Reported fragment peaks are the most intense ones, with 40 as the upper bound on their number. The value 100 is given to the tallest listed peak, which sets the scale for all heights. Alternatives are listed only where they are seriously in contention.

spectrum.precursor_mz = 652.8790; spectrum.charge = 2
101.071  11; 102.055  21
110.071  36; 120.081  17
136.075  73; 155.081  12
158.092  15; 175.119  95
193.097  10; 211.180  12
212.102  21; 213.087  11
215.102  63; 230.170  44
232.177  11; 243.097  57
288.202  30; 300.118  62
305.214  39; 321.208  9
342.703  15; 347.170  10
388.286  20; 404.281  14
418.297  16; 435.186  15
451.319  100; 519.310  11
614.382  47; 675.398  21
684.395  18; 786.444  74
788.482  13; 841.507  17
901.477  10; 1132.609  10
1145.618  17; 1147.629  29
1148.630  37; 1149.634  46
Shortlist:
#1 (tmtpro)-VDGVIVGADR [confident]
Modified residues: a TMTpro tag on the N-terminus
Molecular formula: C50[13C]7H98N14[15N]2O18
Intensity explained: 25%
Residues the ladder does not order: G3-V4, V6-D9
Peak annotations: 158.092: y1-NH3, 175.119: y1, 305.214: whole tag, 404.281: b1, 519.310: b2, 675.398: b4, 786.444: y8, 788.482: b5, 901.477: y9

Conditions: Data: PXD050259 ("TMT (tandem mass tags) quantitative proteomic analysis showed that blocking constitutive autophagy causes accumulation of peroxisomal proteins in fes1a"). Source species: Arabidopsis thaliana. Sample details: material: seedlings; medium: MS solid medium. Digestion of the proteins employed trypsin. Spectra were recorded on Q Exactive HF using HCD fragmentation.